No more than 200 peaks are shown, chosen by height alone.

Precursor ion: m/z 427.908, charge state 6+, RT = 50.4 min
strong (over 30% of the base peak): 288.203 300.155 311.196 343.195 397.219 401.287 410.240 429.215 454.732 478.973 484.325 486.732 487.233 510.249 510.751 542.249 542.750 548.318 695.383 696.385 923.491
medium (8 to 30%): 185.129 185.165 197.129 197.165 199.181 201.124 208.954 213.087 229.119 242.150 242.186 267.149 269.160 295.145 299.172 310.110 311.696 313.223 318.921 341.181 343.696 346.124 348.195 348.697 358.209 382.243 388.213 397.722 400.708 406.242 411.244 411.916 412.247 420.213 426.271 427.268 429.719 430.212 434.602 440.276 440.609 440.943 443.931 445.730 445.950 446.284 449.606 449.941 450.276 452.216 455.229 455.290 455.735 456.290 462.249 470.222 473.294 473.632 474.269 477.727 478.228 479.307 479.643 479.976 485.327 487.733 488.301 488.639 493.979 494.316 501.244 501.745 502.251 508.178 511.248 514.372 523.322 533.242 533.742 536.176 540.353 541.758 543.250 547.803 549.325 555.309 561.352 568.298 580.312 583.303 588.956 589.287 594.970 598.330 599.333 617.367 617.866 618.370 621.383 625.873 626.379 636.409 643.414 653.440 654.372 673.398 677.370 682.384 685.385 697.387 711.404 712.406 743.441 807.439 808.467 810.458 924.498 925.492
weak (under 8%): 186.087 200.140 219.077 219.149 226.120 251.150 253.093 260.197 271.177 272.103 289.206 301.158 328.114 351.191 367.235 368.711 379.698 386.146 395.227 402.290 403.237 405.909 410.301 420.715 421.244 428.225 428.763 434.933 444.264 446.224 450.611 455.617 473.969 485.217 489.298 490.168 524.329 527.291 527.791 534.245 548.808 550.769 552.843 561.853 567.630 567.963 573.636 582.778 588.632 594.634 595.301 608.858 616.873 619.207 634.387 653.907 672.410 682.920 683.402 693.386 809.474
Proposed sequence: KIANLLKPDKEIVQDGDHM(ox)IIR 99%
Modifications: oxidation on M19 | Calculated monoisotopic mass: 2561.3999 Da | Matched intensity: 35% | Bonds covered: 15 of 21 | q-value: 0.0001 | Source protein: Retinol-binding protein 1 (RBP1, P09455) | Protein positions: 32-53 | Residues the ladder does not order: K1-I2, N4-L5, P8-K10, D15-G16, I21-R22
Fragment ions: 242.186 (b2), 271.177 (y2-NH3), 288.203 (y2), 289.206 (y2 isotope), 299.172 (internal-IAN), 311.196 (y5-CH4SO++), 311.696 (y5-CH4SO++ isotope), 313.223 (b3), 341.181 (internal-KPD), 343.195 (y5++), 343.696 (y5++ isotope), 368.711 (y6-CH4SO++), 400.708 (y6++), 401.287 (y3), 402.290 (y3 isotope), 410.240 (b4-NH3), 411.244 (b4-NH3 isotope), 420.213 (y7-H2O++), 420.715 (y7-H2O++ isotope), 454.732 (y8-CH4SO++), 455.290 (b12+++), 470.222 (internal-PDKE), 477.727 (y8-H2O++), 478.228 (y8-H2O++ isotope), 484.325 (y4-CH4SO), 485.327 (y4-CH4SO isotope), 486.732 (y8++), 487.233 (y8++ isotope), 487.733 (y8++ 2nd isotope), 488.301 (b13+++), 488.639 (b13+++ isotope), 523.322 (b5-NH3), 524.329 (b5-NH3 isotope), 540.353 (b5), 541.758 (y9-H2O++), 542.249 (y9-NH3++), 542.750 (y9-NH3++ isotope), 543.250 (y9-NH3++ 2nd isotope), 548.318 (y4), 549.325 (y4 isotope), 550.769 (y9++), 552.843 (b10-NH3++), 561.352 (b10++), 561.853 (b10++ isotope), 594.634 (y15+++), 594.970 (y15+++ isotope), 595.301 (y15+++ 2nd isotope), 616.873 (b11-H2O++), 617.367 (b11-NH3++), 617.866 (b11-NH3++ isotope), 618.370 (b11-NH3++ 2nd isotope), 621.383 (y5-CH4SO), 625.873 (b11++), 626.379 (b11++ isotope), 636.409 (b6-NH3), 653.440 (b6), 685.385 (y5)
Likely also present: AVAIDLPGLGHSK [z=3] - 242.150 (b3), 428.225 (y4), 598.330 (y6), 695.383 (y7), 808.467 (y8), 923.491 (y9)

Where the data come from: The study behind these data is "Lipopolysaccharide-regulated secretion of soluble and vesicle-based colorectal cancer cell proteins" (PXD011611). The biological material was derived from Homo sapiens. The sample: health: colorectal cancer. Digest: trypsin. Instrument: Q Exactive (fragmentation by HCD).